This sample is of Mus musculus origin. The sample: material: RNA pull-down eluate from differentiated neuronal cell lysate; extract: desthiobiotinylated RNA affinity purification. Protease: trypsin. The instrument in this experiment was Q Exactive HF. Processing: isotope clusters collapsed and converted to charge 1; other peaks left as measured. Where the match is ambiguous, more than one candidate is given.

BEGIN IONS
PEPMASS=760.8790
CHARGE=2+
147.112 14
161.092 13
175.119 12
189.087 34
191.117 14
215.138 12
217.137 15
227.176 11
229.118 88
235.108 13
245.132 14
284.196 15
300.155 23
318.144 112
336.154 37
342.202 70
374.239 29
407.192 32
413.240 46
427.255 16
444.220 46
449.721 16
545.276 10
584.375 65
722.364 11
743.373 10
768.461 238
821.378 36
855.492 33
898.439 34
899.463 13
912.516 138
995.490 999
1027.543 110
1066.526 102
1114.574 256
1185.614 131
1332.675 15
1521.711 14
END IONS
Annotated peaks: 147.112 y1, 374.239 y4, 584.375 y6, 768.461 y8, 855.492 y9, 912.516 y10, 1027.543 y11, 1114.574 y12, 1185.614 y13, 1332.675 y14, 189.087 b2, 336.154 b3, 407.192 b4, 318.144 b3-18, 161.092 a2, 235.108 internal SF
Candidates:
#1 TSFASDGSPSPLGGIK 90%
Mods: none
Molecular formula: C66H105N17O24
Theoretical neutral mass: 1519.7518 Da
Precursor mass error: -5.5 ppm
Protein match: 5'-3' exoribonuclease 2 (Xrn2, Q9DBR1)
Protein positions: 478-493
Species: Mus musculus